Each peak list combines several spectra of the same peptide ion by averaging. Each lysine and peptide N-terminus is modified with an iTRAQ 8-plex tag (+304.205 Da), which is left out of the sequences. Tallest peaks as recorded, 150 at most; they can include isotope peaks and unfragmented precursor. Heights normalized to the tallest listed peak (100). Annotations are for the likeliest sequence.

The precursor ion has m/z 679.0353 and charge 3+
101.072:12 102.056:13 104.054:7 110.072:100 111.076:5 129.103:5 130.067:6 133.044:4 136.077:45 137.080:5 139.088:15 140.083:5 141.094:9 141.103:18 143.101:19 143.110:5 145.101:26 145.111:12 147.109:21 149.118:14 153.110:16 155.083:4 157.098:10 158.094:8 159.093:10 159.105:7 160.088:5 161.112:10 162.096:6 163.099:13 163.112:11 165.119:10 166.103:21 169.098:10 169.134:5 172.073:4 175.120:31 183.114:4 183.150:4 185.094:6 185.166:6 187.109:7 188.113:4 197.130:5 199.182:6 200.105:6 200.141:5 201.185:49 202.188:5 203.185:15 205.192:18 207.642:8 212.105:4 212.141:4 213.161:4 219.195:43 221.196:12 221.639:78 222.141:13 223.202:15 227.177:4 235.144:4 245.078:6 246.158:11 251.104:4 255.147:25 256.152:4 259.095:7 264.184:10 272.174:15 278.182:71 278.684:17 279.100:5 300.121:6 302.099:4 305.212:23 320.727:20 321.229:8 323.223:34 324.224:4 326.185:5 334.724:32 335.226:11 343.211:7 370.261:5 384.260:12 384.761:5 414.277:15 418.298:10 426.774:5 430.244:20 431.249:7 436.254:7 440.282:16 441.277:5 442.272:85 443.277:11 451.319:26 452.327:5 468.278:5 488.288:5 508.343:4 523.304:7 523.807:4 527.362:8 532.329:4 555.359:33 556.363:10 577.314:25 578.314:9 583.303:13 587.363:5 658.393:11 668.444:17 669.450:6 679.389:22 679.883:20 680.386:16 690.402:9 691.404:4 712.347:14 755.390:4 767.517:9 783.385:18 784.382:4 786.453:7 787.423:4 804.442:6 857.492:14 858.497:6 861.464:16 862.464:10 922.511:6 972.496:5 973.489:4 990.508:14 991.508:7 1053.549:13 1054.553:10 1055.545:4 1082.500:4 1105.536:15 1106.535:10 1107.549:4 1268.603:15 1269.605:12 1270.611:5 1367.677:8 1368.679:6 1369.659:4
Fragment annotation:
102.056: imm(E)
110.072: imm(H)
111.076: imm(H) M+1
136.077: imm(Y)
137.080: imm(Y) M+1
141.103: int AP-CO
158.094: y1-NH3
169.098: int AP
172.073: int GN
175.120: y1
185.166: int IV-CO
199.182: int LI-CO
213.161: int IV
221.639: b1++
222.141: b1++ M+1
227.177: int LI
245.078: int DE
251.104: int YD-CO
255.147: y2-NH3
256.152: y2-NH3 M+1
272.174: y2
278.182: b2++
278.684: b2++ M+1
279.100: int YD
302.099: int DEG
305.212: intact tag
326.185: y3-NH3
334.724: b3++
335.226: b3++ M+1
343.211: y3
384.260: b4++
384.761: b4++ M+1
414.277: a1
430.244: y4
431.249: y4 M+1
442.272: b1
443.277: b1 M+1
523.304: b6++
523.807: b6++ M+1
527.362: a2
555.359: b2
556.363: b2 M+1
577.314: y5
578.314: y5 M+1
668.444: b3
669.450: b3 M+1
690.402: y6
691.404: y6 M+1
767.517: b4
787.423: y7-NH3
804.442: y7
861.464: y8
862.464: y8 M+1
972.496: y9-H2O
973.489: y9-H2O M+1
990.508: y9
991.508: y9 M+1
1105.536: y10
1106.535: y10 M+1
1107.549: y10 M+2
1268.603: y11
1269.605: y11 M+1
1270.611: y11 M+2
1367.677: y12
1368.679: y12 M+1
Suggested sequence: HLIVYDEGNLFSAPR (0.99)
Molecular formula: C86[13C]7H143N24[15N]O26
Explained intensity: 53%
Backbone bonds with an ion: 14 of 14
Source protein: 3-mercaptopyruvate sulfurtransferase (sseA, P31142)
Protein positions: 89-103
Taxon: Escherichia coli
Order not shown by the fragments: none

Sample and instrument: The analysed material came from Escherichia coli. Fragmentation technique: HCD.